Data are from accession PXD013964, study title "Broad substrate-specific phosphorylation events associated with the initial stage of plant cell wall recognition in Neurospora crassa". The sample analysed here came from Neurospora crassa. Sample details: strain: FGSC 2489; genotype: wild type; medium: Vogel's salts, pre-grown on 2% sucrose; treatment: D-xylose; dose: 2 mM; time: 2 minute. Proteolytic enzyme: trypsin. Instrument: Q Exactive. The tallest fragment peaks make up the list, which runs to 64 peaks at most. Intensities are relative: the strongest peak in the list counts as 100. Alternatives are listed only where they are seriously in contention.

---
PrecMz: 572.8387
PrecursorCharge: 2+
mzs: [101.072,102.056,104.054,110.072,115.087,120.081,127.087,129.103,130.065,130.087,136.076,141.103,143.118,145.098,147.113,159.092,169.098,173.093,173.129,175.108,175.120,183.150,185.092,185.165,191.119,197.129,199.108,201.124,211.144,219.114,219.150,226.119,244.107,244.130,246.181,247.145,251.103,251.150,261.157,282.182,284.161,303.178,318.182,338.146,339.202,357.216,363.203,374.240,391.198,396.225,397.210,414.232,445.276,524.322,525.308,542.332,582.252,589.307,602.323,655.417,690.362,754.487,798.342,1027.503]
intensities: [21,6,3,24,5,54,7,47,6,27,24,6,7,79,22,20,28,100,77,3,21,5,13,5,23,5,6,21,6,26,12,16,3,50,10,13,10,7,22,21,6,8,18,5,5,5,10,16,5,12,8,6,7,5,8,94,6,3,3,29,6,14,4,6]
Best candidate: TAAFVIPALNK
Est. probability: 99%
Next best: nothing close
Molecular formula: C54H89N13O14
Theoretical neutral mass: 1143.6652 Da
Precursor error: -2.0 ppm
Bonds covered: 9 of 10
Peak identities:
y1	147.11
y2	261.16
y3	374.24
y4	445.28
y5	542.33
y6	655.42
y7	754.49
b2	173.09
b3	244.13
b4	391.20
y1-H2O	129.10
y1-NH3	130.09
y3-NH3	357.22
y5-NH3	525.31
b3-H2O	226.12
a2	145.10
a4	363.20
internal-PA-CO	141.10
internal-PA	169.10
internal-IP-CO	183.15
internal-AF-CO	191.12
internal-IP	211.14
internal-AF	219.11
internal-FV-CO	219.15
internal-FV	247.15
internal-IPA	282.18
internal-AFV	318.18
internal-PALN	396.23
imm(F)	120.08